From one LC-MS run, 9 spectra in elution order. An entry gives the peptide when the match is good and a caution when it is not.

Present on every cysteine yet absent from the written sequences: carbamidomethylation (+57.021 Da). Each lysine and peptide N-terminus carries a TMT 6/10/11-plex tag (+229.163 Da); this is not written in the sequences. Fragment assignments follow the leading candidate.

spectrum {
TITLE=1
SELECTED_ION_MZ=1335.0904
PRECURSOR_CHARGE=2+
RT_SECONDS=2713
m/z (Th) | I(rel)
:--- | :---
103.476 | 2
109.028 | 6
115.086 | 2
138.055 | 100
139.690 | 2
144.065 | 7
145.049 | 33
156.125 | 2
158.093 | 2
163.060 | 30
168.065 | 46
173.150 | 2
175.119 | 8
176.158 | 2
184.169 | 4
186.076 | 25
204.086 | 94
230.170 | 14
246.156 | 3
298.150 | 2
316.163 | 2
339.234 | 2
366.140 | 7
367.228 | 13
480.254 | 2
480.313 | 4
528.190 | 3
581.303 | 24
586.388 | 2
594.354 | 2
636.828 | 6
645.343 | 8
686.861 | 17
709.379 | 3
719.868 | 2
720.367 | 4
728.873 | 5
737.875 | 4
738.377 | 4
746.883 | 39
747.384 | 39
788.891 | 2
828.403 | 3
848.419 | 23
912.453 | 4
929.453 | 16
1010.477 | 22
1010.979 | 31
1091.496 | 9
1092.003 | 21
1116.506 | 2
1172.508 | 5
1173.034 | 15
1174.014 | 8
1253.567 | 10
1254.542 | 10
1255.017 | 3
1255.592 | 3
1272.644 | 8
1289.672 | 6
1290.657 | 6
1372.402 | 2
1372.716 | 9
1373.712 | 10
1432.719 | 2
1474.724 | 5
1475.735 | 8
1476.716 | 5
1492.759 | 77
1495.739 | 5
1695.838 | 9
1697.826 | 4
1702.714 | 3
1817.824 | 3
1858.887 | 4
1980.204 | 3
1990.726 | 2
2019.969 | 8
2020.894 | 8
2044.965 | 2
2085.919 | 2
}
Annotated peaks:
138.055  oxonium HexNAc fragment
144.065  oxonium HexNAc fragment
158.093  y1-NH3
168.065  oxonium HexNAc-2H2O
175.119  y1
186.076  oxonium HexNAc-H2O
204.086  oxonium HexNAc
230.170  whole tag
246.156  y2
316.163  y3-NH3
339.234  a1
366.140  oxonium HexHexNAc
367.228  b1
480.254  y4
480.313  b2
528.190  oxonium Hex2HexNAc
581.303  y5
594.354  b3
645.343  Y0²⁺
709.379  b4
746.883  Y1²⁺
747.384  Y1²⁺ 13C
848.419  Y2²⁺
929.453  Y3²⁺
1010.477  Y4²⁺
1010.979  Y4²⁺ 13C
1091.496  Y5²⁺
1092.003  Y5²⁺ 13C
1289.672  Y0
1492.759  Y1
1695.838  Y2
Potential peptides:
1. HLN[Glycan:HexNAc2Hex6]DTFSAR with an M+1 precursor	0.90

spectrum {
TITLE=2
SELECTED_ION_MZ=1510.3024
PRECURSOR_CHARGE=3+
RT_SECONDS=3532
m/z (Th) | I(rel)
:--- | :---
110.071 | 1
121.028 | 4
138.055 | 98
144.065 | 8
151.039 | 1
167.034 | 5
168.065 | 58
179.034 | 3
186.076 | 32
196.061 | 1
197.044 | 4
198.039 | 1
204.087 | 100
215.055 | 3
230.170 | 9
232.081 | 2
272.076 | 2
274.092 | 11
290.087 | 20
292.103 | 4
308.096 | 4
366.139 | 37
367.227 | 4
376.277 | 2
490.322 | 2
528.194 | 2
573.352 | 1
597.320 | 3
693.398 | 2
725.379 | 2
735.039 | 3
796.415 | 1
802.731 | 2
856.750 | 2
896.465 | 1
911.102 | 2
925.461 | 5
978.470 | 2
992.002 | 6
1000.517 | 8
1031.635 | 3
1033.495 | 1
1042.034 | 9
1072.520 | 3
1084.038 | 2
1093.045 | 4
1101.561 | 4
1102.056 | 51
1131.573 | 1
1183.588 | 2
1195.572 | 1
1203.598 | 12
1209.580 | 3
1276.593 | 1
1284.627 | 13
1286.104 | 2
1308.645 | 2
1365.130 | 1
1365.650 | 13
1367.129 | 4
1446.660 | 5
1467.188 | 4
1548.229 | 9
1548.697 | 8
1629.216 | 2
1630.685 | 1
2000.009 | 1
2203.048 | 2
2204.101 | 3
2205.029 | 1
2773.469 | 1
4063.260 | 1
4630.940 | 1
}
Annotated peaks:
110.071  immonium H
138.055  oxonium HexNAc fragment
144.065  oxonium HexNAc fragment
168.065  oxonium HexNAc-2H2O
186.076  oxonium HexNAc-H2O
204.087  oxonium HexNAc
230.170  whole tag
274.092  oxonium NeuAc-H2O
290.087  oxonium NeuGc-H2O
292.103  oxonium NeuAc
308.096  oxonium NeuGc
366.139  oxonium HexHexNAc
367.227  b1
376.277  y1
490.322  y2
528.194  oxonium Hex2HexNAc
597.320  b3
725.379  b4
735.039  Y1³⁺
796.415  b5
802.731  Y2³⁺
856.750  Y3³⁺
925.461  b6
1000.517  Y0²⁺
1072.520  b7
1102.056  Y1²⁺
1203.598  Y2²⁺
1209.580  b8
1284.627  Y3²⁺
1308.645  b9
1365.650  Y4²⁺
1446.660  Y5²⁺
2000.009  Y0
Potential peptides:
1. HTEQAEFHVSDN[Glycan:HexNAc4Hex5NeuAc1NeuGc2]K with an M+1 precursor	0.90

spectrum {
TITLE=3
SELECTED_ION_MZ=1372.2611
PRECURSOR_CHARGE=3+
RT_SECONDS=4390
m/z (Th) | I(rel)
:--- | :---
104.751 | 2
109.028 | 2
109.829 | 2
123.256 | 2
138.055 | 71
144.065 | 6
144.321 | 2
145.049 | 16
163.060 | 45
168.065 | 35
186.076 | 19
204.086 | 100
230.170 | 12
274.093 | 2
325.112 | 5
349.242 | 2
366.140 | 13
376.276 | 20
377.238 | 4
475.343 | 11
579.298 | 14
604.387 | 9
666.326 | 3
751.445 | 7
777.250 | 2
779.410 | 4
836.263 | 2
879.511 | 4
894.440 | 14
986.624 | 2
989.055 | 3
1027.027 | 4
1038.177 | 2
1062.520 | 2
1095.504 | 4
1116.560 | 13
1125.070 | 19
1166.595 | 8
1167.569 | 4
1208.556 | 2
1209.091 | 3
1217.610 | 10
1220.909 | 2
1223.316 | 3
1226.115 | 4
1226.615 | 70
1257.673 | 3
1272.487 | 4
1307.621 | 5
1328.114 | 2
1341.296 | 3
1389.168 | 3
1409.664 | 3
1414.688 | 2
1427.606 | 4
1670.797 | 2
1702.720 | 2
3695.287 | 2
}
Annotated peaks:
138.055  oxonium HexNAc fragment
144.065  oxonium HexNAc fragment
168.065  oxonium HexNAc-2H2O
186.076  oxonium HexNAc-H2O
204.086  oxonium HexNAc
230.170  whole tag
349.242  a1
366.140  oxonium HexHexNAc
376.276  y1
377.238  b1
475.343  y2
579.298  b3
604.387  y3
666.326  b4
751.445  y4
779.410  b5
879.511  y5
894.440  b6
1095.504  b8
1125.070  Y0²⁺
1226.615  Y1²⁺
Potential peptides:
1. FSDSLDSN[Glycan:HexNAc2Hex9]SSTQFEVK with an M+1 precursor	0.90

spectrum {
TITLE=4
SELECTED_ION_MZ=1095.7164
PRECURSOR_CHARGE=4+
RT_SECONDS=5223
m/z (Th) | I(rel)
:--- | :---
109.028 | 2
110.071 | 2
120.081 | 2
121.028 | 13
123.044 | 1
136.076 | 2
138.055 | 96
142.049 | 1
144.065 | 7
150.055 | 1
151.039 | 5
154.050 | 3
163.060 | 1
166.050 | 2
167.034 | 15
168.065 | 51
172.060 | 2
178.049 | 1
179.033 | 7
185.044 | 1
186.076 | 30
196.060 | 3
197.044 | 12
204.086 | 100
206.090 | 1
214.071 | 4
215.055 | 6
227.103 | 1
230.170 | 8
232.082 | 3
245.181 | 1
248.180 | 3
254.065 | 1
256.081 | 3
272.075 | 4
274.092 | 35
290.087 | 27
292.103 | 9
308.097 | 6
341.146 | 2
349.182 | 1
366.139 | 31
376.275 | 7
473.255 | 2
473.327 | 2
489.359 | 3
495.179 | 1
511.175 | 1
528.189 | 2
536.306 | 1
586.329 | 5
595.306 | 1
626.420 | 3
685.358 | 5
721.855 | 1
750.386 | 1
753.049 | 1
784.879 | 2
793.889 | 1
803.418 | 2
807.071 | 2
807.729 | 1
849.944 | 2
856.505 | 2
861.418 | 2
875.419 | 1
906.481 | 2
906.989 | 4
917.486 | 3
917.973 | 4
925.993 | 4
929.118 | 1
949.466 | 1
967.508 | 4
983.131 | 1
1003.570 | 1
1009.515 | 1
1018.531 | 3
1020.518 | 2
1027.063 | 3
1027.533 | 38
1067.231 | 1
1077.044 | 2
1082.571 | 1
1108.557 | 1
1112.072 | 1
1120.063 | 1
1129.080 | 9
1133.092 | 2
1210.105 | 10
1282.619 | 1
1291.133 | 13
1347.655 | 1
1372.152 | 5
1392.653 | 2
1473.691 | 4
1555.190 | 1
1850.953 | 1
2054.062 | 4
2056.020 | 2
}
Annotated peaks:
110.071  immonium H
120.081  immonium F
138.055  oxonium HexNAc fragment
144.065  oxonium HexNAc fragment
168.065  oxonium HexNAc-2H2O
186.076  oxonium HexNAc-H2O
204.086  oxonium HexNAc
230.170  whole tag
245.181  y2²⁺
274.092  oxonium NeuAc-H2O
290.087  oxonium NeuGc-H2O
292.103  oxonium NeuAc
308.097  oxonium NeuGc
366.139  oxonium HexHexNAc
376.275  y1
473.255  b2
489.359  y2
528.189  oxonium Hex2HexNAc
626.420  y3
685.358  Y1³⁺
753.049  Y2³⁺
807.071  Y3³⁺
856.505  y5
925.993  Y0²⁺
1003.570  y6
1027.533  Y1²⁺
1129.080  Y2²⁺
1210.105  Y3²⁺
1291.133  Y4²⁺
1372.152  Y5²⁺
1850.953  Y0
2054.062  Y1
Potential peptides:
1. NENFN[Glycan:HexNAc4Hex5NeuAc1NeuGc2]FTEHLK with an M+1 precursor	0.90

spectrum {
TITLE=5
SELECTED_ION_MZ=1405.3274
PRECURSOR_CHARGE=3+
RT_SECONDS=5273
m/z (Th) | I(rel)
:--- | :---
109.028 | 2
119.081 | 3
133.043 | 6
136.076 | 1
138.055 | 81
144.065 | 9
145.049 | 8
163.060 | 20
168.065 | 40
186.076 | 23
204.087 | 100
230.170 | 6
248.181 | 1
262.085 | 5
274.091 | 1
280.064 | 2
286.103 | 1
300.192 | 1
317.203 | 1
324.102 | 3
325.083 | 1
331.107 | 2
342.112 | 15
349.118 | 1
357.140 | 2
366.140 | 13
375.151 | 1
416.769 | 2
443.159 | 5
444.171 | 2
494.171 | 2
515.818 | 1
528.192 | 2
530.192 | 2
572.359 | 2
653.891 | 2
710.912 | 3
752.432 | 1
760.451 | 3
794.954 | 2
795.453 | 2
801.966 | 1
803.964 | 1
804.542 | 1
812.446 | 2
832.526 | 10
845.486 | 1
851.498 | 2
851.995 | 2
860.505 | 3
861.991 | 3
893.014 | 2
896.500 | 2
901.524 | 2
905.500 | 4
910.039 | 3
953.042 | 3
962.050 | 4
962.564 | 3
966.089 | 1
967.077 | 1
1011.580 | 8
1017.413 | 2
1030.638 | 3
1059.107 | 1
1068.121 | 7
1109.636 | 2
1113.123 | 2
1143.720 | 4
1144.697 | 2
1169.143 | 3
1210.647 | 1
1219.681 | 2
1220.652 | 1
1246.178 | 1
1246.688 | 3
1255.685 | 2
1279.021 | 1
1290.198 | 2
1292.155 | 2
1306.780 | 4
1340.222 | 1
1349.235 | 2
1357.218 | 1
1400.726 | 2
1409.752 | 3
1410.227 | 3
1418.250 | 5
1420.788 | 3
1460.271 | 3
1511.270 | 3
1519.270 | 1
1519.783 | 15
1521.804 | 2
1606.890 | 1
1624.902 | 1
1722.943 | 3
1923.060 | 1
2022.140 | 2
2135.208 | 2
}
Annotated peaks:
133.043  immonium C(cam)
136.076  immonium Y
138.055  oxonium HexNAc fragment
144.065  oxonium HexNAc fragment
168.065  oxonium HexNAc-2H2O
186.076  oxonium HexNAc-H2O
204.087  oxonium HexNAc
230.170  whole tag
262.085  internal-TC
300.192  internal-VSL
317.203  b1
324.102  y2-H2O
331.107  internal-STC-H2O
342.112  y2
349.118  internal-STC
366.140  oxonium HexHexNAc
375.151  internal-SDTA
416.769  b4²⁺
443.159  y3
515.818  b6²⁺
528.192  oxonium Hex2HexNAc
530.192  y4
572.359  b7²⁺
653.891  b8²⁺
710.912  b9²⁺
760.451  b10²⁺
794.954  b11-H2O²⁺
795.453  b11-NH3²⁺
803.964  b11²⁺
832.526  b4
851.498  b12-H2O²⁺
851.995  b12-NH3²⁺
860.505  b12²⁺
901.524  b13-NH3²⁺
910.039  b13²⁺
1017.413  y9
1030.638  b6
1059.107  b16-NH3²⁺
1143.720  b7
1306.780  b8
1418.250  Y0²⁺
1519.783  Y1²⁺
Potential peptides:
1. STGKPTLYN[Glycan:HexNAc2Hex6]VSLVLSDTASTCY	0.90

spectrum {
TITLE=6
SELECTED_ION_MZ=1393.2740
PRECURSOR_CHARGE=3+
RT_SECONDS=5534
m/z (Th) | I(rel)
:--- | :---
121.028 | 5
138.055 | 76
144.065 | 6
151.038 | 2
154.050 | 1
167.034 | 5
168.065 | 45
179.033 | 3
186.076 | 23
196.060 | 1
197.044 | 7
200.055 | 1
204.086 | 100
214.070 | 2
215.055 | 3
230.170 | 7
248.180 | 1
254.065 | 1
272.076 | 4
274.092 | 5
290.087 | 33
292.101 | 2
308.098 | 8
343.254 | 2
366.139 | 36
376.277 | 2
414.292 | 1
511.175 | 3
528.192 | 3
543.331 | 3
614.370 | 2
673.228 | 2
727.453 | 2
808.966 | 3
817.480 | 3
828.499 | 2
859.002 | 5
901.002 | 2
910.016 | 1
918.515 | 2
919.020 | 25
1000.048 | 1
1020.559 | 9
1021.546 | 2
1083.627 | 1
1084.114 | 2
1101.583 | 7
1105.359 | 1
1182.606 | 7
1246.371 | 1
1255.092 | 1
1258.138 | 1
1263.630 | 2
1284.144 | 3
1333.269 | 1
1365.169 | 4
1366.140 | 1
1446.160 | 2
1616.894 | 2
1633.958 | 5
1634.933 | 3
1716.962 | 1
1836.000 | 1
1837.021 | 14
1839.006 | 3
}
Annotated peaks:
138.055  oxonium HexNAc fragment
144.065  oxonium HexNAc fragment
168.065  oxonium HexNAc-2H2O
186.076  oxonium HexNAc-H2O
204.086  oxonium HexNAc
230.170  whole tag
290.087  oxonium NeuGc-H2O
308.098  oxonium NeuGc
343.254  b1
366.139  oxonium HexHexNAc
376.277  y1
414.292  b2
528.192  oxonium Hex2HexNAc
543.331  b3
614.370  b4
727.453  b5
817.480  Y0²⁺
828.499  b6
919.020  Y1²⁺
1020.559  Y2²⁺
1101.583  Y3²⁺
1182.606  Y4²⁺
1263.630  Y5²⁺
1633.958  Y0
1837.021  Y1
Potential peptides:
1. LAEALTTSQNK carrying about 2544 Da of N-glycan of unsettled composition	0.90

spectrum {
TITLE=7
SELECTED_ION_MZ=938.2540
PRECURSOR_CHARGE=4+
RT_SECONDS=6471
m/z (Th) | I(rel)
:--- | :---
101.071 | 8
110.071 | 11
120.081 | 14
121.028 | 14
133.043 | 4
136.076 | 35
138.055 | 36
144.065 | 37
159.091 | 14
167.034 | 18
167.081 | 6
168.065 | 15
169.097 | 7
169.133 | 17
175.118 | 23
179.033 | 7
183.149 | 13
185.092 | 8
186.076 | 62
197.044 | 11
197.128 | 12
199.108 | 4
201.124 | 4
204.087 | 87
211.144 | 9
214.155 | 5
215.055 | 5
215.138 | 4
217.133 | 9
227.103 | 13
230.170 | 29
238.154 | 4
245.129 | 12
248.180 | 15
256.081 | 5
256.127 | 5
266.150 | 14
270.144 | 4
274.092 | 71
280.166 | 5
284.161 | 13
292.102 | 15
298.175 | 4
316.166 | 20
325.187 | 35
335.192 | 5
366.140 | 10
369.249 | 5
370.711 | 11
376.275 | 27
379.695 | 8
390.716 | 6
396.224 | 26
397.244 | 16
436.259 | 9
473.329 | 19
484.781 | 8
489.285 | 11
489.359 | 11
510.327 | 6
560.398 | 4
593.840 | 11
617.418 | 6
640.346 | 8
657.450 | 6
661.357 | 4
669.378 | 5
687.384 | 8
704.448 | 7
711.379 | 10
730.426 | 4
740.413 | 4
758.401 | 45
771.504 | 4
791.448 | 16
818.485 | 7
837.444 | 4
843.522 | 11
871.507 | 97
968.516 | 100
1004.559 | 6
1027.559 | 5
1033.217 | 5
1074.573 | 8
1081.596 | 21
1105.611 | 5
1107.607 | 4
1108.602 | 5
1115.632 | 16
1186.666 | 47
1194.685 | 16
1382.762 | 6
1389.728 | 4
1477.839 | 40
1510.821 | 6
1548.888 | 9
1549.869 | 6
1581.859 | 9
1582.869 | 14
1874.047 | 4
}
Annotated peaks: -
Potential peptides: no peptide assigned

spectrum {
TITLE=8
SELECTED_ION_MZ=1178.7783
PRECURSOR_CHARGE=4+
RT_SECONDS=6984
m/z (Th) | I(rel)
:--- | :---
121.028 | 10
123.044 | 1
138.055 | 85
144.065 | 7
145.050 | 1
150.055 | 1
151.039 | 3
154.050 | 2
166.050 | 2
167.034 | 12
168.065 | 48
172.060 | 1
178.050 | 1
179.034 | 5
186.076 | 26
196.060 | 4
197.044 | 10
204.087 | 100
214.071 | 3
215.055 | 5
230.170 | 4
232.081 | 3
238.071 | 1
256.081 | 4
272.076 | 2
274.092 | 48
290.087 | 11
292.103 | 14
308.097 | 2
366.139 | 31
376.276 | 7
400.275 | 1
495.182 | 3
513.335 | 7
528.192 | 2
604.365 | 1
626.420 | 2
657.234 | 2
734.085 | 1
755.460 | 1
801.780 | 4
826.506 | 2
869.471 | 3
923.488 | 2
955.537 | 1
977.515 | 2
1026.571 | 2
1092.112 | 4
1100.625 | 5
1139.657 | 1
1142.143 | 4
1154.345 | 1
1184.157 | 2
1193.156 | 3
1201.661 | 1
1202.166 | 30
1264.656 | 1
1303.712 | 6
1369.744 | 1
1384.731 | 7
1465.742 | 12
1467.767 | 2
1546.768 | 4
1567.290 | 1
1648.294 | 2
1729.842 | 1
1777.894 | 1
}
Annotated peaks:
138.055  oxonium HexNAc fragment
144.065  oxonium HexNAc fragment
168.065  oxonium HexNAc-2H2O
186.076  oxonium HexNAc-H2O
204.087  oxonium HexNAc
230.170  whole tag
274.092  oxonium NeuAc-H2O
290.087  oxonium NeuGc-H2O
292.103  oxonium NeuAc
308.097  oxonium NeuGc
366.139  oxonium HexHexNAc
376.276  y1
400.275  b2
513.335  y2
528.192  oxonium Hex2HexNAc
604.365  b4
626.420  y3
657.234  oxonium HexHexNAcNeuAc
734.085  Y0³⁺
755.460  y4
801.780  Y1³⁺
826.506  y5
869.471  Y2³⁺
923.488  Y3³⁺
955.537  y6
977.515  Y4³⁺
1026.571  y7
1100.625  Y0²⁺
1139.657  y8
1202.166  Y1²⁺
1303.712  Y2²⁺
1369.744  y10
1384.731  Y3²⁺
1465.742  Y4²⁺
1546.768  Y5²⁺
Potential peptides:
1. GLGFN[Glycan:HexNAc4Hex5NeuAc2NeuGc1]LTELAEAEIHK	0.90

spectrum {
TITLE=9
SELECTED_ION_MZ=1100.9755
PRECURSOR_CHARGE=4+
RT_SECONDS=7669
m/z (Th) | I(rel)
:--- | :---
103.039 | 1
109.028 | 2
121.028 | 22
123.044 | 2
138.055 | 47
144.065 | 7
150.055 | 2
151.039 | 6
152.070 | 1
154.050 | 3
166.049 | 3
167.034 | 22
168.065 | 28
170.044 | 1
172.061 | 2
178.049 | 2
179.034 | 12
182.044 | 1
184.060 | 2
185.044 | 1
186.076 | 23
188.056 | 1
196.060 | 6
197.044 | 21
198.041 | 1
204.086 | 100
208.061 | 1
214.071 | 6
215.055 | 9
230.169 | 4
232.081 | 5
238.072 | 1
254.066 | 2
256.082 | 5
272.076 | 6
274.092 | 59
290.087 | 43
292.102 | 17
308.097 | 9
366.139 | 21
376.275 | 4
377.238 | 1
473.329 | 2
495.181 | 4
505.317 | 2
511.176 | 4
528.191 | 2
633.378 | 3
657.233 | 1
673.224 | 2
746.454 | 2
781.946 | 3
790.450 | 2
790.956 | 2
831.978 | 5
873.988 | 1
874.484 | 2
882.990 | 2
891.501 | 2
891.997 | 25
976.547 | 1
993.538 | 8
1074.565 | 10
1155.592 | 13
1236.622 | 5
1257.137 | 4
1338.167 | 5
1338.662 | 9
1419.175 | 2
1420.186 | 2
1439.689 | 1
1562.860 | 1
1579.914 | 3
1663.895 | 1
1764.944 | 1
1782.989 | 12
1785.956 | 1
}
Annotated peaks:
138.055  oxonium HexNAc fragment
144.065  oxonium HexNAc fragment
168.065  oxonium HexNAc-2H2O
186.076  oxonium HexNAc-H2O
204.086  oxonium HexNAc
230.169  whole tag
274.092  oxonium NeuAc-H2O
292.102  oxonium NeuAc
366.139  oxonium HexHexNAc
376.275  y1
377.238  b1
505.317  y2
528.191  oxonium Hex2HexNAc
633.378  y3
657.233  oxonium HexHexNAcNeuAc
746.454  y4
790.450  Y0²⁺
790.956  Y0²⁺ 13C
891.997  Y1²⁺
976.547  y6
993.538  Y2²⁺
1074.565  Y3²⁺
1155.592  Y4²⁺
1236.622  Y5²⁺
1579.914  Y0
1782.989  Y1
Potential peptides:
1. FNLTEIQEK, glycosylated (about 2821 Da of glycan, composition uncertain)	0.90

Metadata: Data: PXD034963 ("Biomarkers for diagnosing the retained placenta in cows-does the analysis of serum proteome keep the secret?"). Sample: Bos taurus. The study asked whether the serum proteome of dairy cows reveals biomarkers of retained placenta. Serum collected 12-24 h after calving from 9 cows with retained placenta and 6 with physiologic puerperium was compared by TMT-labelled LC-MS/MS, with each run holding five samples plus a pooled internal standard. Serum proteins (35 µg) reduced with DTT, alkylated with iodoacetamide, acetone-precipitated, trypsin-digested, TMT sixplex labelled with pooled internal standard; nanoLC on C18 50 cm column, 120 min gradient, Q Exactive DDA. Conditions of this sample: material: serum; time: 12-24 h after calving; mixed groups: retained placenta and physiologic puerperium samples plus pooled internal standard. The protease here was trypsin. Acquired on Q Exactive.